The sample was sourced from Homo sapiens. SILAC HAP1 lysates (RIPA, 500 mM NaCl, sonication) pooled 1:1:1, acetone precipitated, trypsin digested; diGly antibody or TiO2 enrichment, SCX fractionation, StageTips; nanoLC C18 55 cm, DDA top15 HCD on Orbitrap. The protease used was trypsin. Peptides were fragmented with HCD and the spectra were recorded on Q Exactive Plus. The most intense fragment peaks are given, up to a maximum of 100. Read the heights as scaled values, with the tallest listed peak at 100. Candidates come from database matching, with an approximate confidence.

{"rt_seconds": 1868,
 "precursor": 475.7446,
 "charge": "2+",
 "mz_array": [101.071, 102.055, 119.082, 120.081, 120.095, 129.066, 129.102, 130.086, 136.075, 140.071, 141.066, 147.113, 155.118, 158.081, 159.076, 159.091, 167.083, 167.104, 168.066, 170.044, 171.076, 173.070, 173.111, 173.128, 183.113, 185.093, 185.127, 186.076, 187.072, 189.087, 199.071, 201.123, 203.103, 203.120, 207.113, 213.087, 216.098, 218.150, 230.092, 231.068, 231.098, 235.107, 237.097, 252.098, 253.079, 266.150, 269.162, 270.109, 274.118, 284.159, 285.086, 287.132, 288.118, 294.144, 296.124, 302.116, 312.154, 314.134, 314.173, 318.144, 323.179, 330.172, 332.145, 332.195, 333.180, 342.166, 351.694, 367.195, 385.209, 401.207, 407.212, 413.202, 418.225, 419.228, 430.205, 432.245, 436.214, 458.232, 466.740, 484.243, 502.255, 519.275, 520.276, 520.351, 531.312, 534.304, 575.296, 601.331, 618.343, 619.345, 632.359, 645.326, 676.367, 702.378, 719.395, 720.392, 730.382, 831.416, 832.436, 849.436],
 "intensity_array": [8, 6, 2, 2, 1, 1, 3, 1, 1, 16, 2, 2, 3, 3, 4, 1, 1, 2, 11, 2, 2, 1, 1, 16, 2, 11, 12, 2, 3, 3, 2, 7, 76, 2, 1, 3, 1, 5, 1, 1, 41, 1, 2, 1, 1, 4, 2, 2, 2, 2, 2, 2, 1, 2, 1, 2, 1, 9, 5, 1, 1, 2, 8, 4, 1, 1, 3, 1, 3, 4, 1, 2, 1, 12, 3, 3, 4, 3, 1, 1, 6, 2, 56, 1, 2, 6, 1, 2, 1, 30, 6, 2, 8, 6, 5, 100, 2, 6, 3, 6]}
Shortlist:
* TETVTSFR(+10) [99%]
Modifications: a heavy SILAC label on R8; Chemical formula: C34[13C]6H65N7[15N]4O15; Precursor error: +0.2 ppm; Share of listed intensity explained: 68%; Source protein: DNA-dependent protein kinase catalytic subunit (PRKDC, P78527); Location: 3865-3872; Organism: Homo sapiens; Precursor neutral mass: 949.475 Da; Residues the ladder does not order: none
Marked peaks:
- y(1) +R(+10), 185.127
- y(2) +F, 332.195
- y(3) +S, 419.228
- y(4) +T, 520.276
- y(5) +V, 619.345
- y(6) +T, 720.392
- y(7) +E, 849.436
- b(2) +TE, 231.098
- b(3) +T, 332.145
- y(5)-H2O, 601.331
- y(6)-H2O, 702.378
- y(6)-H2O++, 351.694
- y(7)-H2O, 831.416
- b(2)-H2O, 213.087
- b(3)-H2O, 314.134
- b(4)-H2O, 413.202
- a(2), 203.103
- prec-H2O++, 466.740
- int TS-H2O, 171.076
- int TV-CO, 173.128
- int TV-H2O, 183.113
- int TS, 189.087
- int TV, 201.123
- int SF-CO, 207.113
- int SF, 235.107
- Imm-E, 102.055
- Imm-F, 120.081